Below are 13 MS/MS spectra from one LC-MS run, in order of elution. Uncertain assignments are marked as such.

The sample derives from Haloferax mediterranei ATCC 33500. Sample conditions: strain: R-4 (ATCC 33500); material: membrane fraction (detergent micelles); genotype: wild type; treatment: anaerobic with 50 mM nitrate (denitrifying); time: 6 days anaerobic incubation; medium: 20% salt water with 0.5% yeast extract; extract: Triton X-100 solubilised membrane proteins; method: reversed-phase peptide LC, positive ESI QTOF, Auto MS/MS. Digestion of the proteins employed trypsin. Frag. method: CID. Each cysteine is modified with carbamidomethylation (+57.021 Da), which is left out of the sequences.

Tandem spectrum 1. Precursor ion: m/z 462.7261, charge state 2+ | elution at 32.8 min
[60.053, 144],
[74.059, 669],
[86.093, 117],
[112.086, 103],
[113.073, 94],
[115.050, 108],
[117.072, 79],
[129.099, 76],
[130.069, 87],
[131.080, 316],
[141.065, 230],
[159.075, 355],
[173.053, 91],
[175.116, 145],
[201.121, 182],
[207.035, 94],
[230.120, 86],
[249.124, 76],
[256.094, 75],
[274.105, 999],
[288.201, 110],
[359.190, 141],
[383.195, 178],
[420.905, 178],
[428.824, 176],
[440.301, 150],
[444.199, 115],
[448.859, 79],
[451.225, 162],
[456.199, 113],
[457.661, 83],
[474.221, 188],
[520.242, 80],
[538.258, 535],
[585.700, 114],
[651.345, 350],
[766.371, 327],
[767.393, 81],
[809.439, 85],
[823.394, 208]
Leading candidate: TGDISFER [almost certain, 99%]
Chemical formula: C39H61N11O15; Calculated mass: 923.4349 Da; Peptide ends: one end was not made by the enzyme
Annotated peaks: {"74.059": "a1", "86.093": "imm L/I", "112.086": "imm R-NH3", "131.080": "a2", "141.065": "b2-H2O", "159.075": "b2", "175.116": "y1", "201.121": "int(IS)", "256.094": "b3-H2O", "274.105": "b3", "451.225": "y3", "474.221": "b5", "520.242": "y4-H2O", "538.258": "y4", "651.345": "y5", "766.371": "y6", "823.394": "y7"}

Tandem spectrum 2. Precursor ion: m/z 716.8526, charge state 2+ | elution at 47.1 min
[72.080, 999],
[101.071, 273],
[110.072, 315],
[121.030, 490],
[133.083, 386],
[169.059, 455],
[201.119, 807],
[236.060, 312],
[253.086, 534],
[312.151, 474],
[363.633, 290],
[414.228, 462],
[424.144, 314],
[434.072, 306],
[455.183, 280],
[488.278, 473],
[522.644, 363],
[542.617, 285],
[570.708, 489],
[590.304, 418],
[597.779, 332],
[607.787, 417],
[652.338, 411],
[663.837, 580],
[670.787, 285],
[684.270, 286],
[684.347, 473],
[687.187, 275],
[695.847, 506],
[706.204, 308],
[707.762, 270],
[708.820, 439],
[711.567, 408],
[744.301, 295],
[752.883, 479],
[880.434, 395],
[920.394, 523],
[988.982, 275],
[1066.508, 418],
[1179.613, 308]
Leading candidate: SLVNVEETDDVGR [about even, 50%]
Annotated peaks: {"72.080": "imm V", "201.119": "b2", "414.228": "b4", "607.787": "y11-H2O++", "920.394": "y8"}

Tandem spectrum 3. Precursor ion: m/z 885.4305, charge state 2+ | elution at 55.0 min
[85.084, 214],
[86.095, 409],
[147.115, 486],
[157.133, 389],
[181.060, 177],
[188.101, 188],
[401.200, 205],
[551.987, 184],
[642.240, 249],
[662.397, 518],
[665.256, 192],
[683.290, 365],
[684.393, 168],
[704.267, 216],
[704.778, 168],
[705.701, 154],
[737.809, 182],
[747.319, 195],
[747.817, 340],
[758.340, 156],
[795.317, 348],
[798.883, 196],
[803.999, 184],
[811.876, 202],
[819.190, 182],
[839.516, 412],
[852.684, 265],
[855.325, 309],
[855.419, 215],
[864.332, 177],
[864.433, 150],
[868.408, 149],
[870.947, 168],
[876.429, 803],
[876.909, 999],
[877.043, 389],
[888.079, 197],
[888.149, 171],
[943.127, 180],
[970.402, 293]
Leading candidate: no reliable match

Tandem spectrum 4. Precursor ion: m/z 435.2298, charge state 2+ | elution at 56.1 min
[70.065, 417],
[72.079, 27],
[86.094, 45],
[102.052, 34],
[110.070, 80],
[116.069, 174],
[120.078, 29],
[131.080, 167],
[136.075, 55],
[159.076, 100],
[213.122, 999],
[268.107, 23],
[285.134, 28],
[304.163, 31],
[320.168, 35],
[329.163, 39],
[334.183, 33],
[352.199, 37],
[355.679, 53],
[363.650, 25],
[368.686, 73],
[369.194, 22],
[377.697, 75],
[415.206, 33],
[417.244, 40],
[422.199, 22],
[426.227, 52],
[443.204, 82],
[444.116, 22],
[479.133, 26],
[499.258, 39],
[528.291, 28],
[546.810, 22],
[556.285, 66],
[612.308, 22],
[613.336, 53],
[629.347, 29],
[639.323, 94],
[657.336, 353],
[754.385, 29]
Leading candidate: SAFHLTPP [highly likely, 95%]
Chemical formula: C41H60N10O11; Calculated mass: 868.4443 Da; Peptide ends: one end was not made by the enzyme
Annotated peaks: {"70.065": "imm P", "86.094": "imm L/I", "110.070": "imm H", "116.069": "y1", "120.078": "imm F", "131.080": "a2", "159.076": "b2", "213.122": "y2", "285.134": "int(FH)", "320.168": "b6-H2O++", "334.183": "int(HLT-H2O)", "352.199": "int(HLT)", "368.686": "b7-H2O++", "377.697": "b7++", "415.206": "a4", "426.227": "p-H2O++", "443.204": "b4", "528.291": "a5", "556.285": "b5", "639.323": "b6-H2O", "657.336": "b6", "754.385": "b7"}

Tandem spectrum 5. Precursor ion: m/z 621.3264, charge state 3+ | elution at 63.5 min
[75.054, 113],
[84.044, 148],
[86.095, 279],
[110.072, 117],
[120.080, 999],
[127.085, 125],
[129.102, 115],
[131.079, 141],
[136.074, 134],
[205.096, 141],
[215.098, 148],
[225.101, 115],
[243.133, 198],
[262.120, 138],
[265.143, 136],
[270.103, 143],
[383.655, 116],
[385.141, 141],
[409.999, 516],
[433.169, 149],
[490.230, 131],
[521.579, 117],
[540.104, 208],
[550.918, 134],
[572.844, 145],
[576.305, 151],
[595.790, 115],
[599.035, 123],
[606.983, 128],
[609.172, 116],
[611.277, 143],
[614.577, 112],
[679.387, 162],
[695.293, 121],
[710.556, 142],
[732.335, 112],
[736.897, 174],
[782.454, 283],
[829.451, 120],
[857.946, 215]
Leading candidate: FGGQDVDVYVHVTK(+43.01)VR [less likely, 30%]
Annotated peaks: {"84.044": "imm Q-NH3", "110.072": "imm H", "120.080": "imm F", "136.074": "imm Y", "205.096": "b2", "262.120": "b3", "679.387": "y11++", "736.897": "y12++", "782.454": "y6", "829.451": "y14++", "857.946": "y15++"}

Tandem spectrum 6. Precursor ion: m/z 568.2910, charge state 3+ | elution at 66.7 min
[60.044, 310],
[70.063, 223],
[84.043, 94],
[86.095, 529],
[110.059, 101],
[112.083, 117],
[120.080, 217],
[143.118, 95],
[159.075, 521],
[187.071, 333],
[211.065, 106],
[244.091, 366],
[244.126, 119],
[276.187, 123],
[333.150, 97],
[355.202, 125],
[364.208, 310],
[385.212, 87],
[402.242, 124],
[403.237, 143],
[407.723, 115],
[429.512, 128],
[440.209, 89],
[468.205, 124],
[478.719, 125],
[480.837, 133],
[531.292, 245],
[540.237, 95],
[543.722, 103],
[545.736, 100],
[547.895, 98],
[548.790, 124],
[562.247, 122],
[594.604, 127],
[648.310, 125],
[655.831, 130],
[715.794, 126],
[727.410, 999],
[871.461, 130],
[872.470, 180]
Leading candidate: GEGIEAFQGSPVENLR [highly likely, 90%]
Chemical formula: C73H115N21O26; Calculated mass: 1701.8322 Da; Peptide ends: one end was not made by the enzyme
Annotated peaks: {"60.044": "imm S", "70.063": "imm P", "84.043": "imm E-H2O", "86.095": "imm L/I", "120.080": "imm F", "159.075": "a2", "187.071": "b2", "244.091": "b3", "355.202": "y6-H2O++", "364.208": "y6++", "385.212": "y3-NH3", "402.242": "y3", "407.723": "y7++", "440.209": "int(PVEN)", "468.205": "b5-H2O", "531.292": "y4", "727.410": "y6", "871.461": "y8"}

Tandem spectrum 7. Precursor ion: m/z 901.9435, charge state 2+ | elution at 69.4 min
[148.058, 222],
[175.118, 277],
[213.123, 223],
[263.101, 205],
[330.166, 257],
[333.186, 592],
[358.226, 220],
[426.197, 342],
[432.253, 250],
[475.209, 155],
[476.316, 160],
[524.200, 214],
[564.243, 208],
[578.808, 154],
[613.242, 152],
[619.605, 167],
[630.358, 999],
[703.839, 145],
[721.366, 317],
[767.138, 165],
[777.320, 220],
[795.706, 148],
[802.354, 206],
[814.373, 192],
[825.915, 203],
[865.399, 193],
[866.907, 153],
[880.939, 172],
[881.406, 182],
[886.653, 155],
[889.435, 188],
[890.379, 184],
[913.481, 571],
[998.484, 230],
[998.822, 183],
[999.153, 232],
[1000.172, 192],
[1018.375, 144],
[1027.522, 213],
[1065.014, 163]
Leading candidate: DFVQDK(+43.01)NPWPTVTGR [highly likely, 85%]
Chemical formula: C80H119N23O25; Calculated mass: 1801.8747 Da
Annotated peaks: {"175.118": "y1", "263.101": "b2", "333.186": "y3", "432.253": "y4", "630.358": "y6", "721.366": "y12++", "890.379": "b7", "913.481": "y8", "1027.522": "y9"}

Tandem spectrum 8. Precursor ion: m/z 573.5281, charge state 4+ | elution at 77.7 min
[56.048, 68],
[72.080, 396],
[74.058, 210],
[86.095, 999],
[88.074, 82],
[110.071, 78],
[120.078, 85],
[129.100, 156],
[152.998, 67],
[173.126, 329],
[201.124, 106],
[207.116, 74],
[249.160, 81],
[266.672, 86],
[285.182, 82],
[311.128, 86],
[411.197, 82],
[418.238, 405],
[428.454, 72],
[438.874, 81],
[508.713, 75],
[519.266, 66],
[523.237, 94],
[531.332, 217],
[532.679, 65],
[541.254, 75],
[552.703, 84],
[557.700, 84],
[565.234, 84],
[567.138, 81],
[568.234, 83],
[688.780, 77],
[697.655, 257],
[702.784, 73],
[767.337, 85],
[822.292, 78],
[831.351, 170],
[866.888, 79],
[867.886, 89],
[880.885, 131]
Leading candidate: TVALNDTLEEHDIDGVISGVR plus a calcium ion in place of two protons (+37.947 Da), site not determined [about even, 40%]
Annotated peaks: {"72.080": "imm V", "74.058": "imm T", "86.095": "imm L/I", "110.071": "imm H", "173.126": "a2", "201.124": "b2", "418.238": "y4", "531.332": "y5", "688.780": "b12++", "697.655": "y19+++", "831.351": "b15++", "880.885": "b16++"}

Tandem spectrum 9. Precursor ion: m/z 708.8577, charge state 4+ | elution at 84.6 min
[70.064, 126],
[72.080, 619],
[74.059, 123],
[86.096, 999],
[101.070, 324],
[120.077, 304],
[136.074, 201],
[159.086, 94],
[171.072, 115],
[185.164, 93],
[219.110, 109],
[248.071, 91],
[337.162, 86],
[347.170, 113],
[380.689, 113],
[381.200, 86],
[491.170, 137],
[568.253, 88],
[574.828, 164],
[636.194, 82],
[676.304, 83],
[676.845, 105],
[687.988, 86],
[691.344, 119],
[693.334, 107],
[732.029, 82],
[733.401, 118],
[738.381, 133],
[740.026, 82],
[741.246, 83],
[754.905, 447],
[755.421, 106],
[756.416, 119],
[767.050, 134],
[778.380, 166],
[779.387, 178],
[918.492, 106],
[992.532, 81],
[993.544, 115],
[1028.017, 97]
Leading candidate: no confident match

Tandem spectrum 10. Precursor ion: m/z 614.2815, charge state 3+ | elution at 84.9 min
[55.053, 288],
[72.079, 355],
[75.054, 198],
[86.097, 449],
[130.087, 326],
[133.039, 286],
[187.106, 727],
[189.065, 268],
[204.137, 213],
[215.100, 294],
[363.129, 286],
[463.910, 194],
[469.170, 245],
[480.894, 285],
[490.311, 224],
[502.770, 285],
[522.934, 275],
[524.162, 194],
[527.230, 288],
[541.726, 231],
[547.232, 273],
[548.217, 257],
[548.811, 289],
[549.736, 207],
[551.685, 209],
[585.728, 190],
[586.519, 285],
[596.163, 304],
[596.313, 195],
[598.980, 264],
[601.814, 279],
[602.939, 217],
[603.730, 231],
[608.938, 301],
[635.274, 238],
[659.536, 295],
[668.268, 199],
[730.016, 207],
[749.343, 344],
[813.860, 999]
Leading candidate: not identified

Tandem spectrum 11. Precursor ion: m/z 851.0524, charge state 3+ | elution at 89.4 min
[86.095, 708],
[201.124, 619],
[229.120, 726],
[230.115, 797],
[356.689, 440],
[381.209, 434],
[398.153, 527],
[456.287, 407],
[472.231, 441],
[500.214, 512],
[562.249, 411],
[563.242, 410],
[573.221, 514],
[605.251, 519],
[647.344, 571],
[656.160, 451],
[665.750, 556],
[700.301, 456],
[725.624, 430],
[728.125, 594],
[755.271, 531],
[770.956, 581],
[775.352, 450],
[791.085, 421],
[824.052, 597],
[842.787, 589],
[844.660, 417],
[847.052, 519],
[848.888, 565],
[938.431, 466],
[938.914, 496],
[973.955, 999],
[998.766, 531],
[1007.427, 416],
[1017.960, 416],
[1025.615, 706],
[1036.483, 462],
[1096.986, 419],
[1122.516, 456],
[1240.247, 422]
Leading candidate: unassigned

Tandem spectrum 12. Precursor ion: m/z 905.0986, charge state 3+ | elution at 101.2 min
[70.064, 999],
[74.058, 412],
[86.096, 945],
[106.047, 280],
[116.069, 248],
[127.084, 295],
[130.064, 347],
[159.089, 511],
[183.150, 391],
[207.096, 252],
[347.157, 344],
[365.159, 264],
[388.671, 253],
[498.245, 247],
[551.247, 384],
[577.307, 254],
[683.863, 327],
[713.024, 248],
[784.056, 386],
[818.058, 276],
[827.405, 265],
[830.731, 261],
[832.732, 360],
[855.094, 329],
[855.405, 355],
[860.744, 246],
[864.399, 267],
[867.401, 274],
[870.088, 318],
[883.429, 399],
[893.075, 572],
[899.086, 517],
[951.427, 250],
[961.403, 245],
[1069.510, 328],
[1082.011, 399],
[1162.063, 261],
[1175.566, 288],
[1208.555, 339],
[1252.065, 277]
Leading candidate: LPSEVLDLVRDEFHDPDGQWTGTS [highly likely, 90%]
Chemical formula: C119H177N31O42; Calculated mass: 2712.2667 Da; Peptide ends: one end was not made by the enzyme
Annotated peaks: {"70.064": "imm P", "86.096": "imm L/I", "159.089": "imm W", "183.150": "a2", "207.096": "y2", "347.157": "y4-H2O", "365.159": "y4", "551.247": "y5", "683.863": "b12++", "867.401": "y23+++", "883.429": "b15++", "899.086": "p-H2O+++", "1082.011": "b19++", "1208.555": "y21++", "1252.065": "y22++"}

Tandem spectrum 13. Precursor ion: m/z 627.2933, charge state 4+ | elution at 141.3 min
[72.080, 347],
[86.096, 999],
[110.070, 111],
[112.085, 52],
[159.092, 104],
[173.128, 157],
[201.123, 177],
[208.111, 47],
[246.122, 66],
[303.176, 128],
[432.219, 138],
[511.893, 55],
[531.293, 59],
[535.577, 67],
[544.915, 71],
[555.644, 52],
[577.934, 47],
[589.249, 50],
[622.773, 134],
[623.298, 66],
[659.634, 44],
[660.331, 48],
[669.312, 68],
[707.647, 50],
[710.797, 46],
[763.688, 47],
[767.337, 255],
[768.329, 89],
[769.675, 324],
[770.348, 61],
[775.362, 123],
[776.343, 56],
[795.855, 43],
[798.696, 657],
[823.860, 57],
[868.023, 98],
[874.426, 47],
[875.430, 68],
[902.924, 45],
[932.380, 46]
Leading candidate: ISWDEALTEIAEHVVDEVEAGR and a potassium ion in place of a proton (+37.956 Da), position not fixed by the fragments [about even, 40%]
Annotated peaks: {"72.080": "imm V", "86.096": "imm L/I", "110.070": "imm H", "112.085": "imm R-NH3", "159.092": "imm W", "173.128": "a2", "201.123": "b2", "303.176": "y3", "432.219": "y4", "531.293": "y5", "660.331": "y6", "767.337": "b13++", "775.362": "y7", "795.855": "y14++", "874.426": "y8", "902.924": "y16++"}